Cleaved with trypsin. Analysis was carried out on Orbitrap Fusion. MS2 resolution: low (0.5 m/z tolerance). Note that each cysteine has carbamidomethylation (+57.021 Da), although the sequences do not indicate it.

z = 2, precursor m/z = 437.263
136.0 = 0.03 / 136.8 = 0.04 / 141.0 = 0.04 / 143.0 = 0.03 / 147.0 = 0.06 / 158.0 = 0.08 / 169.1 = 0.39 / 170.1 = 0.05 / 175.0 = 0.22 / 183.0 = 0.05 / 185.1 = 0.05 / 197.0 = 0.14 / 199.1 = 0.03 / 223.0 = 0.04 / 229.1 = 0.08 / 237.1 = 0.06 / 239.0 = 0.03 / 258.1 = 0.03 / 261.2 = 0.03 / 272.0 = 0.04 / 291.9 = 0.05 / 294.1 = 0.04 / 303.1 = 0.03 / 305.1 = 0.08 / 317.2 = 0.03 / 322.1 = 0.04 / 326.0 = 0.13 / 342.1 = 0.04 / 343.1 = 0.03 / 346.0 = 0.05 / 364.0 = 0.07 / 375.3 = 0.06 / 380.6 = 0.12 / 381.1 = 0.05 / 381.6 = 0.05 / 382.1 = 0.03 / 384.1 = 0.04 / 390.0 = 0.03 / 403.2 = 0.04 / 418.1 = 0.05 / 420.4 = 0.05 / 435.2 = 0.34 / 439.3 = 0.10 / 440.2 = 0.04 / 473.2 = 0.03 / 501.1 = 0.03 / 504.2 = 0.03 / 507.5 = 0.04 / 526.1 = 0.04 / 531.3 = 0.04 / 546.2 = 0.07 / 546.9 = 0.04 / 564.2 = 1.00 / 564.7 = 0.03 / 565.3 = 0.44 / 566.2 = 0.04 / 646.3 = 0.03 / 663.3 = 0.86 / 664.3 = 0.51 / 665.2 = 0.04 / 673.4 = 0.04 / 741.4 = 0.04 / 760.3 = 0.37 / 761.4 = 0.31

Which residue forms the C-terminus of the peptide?
That is arginine (R).

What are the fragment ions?
y1 +R 175.0, y2 +F 322.1, y3 +L 435.2, y4 +E 564.2, y5 +V 663.3, y6 +P 760.3, y6++ 380.6, b4 439.3, y1-NH3 158.0, y2-NH3 305.1, y3-NH3 418.1, y4-H2O 546.2, y5-NH3 646.3, a2 183.0, b4 M+1 440.2

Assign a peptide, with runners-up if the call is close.
- IPVELFR (prob. 99%)

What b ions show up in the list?
b4.

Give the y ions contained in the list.
y1, y2, y3, y4, y5 and y6.

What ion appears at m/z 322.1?
Ion: y2. m/z: 322.1. Corresponds to the last 2 residues (FR), charge 1+.

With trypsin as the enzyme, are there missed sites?
Zero missed sites.